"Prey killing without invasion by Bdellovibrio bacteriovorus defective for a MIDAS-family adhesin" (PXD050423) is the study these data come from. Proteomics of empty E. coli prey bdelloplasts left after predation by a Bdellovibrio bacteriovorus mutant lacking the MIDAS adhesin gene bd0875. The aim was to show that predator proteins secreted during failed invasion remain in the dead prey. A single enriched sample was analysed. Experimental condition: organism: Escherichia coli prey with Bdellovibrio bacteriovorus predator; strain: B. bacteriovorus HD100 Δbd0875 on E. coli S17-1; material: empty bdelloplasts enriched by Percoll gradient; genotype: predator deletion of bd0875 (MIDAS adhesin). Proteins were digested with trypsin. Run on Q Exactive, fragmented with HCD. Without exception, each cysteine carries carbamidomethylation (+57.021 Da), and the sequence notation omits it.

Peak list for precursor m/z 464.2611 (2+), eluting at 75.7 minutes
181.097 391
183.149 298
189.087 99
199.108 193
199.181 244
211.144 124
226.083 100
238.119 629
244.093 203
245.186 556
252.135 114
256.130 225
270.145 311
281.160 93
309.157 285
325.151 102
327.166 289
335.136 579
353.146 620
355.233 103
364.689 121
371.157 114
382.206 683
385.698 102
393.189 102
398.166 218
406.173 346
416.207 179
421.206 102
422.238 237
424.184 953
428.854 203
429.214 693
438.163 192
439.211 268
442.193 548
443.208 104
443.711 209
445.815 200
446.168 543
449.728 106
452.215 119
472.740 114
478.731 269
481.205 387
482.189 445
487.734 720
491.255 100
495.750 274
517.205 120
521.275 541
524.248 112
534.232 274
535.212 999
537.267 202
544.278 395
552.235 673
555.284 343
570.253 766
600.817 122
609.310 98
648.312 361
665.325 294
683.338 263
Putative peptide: QDGPTALIL, probability 95%
Precursor error: +0.4 ppm
Matched intensity: 16%
Measured neutral mass: 926.508 Da
Residues whose order the peaks leave open: Q1-D2, G3-P4, T5-A6
Matched peaks: y2 = 245.186 | b2 = 244.093 | b4 = 398.166 | b6 = 570.253 | b7 = 683.338 | b2-H2O = 226.083 | b5-H2O = 481.205 | b5-NH3 = 482.189 | b7-H2O = 665.325